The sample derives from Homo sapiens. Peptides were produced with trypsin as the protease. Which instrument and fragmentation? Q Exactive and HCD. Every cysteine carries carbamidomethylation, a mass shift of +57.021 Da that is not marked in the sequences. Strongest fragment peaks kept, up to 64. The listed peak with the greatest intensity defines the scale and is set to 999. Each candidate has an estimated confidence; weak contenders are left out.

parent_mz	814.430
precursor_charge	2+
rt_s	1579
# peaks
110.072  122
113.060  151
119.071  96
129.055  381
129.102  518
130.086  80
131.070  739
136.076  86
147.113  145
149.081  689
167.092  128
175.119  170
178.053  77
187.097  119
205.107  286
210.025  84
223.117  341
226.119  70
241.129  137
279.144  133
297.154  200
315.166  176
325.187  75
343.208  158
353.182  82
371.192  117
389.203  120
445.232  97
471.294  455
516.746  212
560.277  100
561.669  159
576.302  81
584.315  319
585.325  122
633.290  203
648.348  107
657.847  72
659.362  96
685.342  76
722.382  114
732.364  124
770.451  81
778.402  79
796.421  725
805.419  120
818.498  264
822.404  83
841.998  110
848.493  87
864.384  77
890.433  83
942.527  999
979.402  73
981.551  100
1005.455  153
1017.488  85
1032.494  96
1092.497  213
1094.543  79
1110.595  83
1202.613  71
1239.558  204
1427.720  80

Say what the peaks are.
175.119: y1 +R
343.208: y3 +PA
471.294: y4 +K
818.498: y7 +PHL
981.551: y8 +Y
1110.595: y9 +E
1427.720: y12 +STE
389.203: b4
371.192: b4-H2O
805.419: parent-H2O++
110.072: Imm-H
136.076: Imm-Y

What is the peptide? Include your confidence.
#1 VTSTEEYPHLKPAR 0.90

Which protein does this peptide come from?
Bifunctional heparan sulfate N-deacetylase/N-sulfotransferase 1 (NDST1, P52848), residues 455 to 468 (not unique: other genes encoding it, 1).

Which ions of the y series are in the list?
y1, y3, y4, y7, y8, y9 and y12.

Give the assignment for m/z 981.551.
The m/z 981.551 peak is y8, meaning the last 8 residues (YPHLKPAR), charge 1+.

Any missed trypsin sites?
The peptide contains none.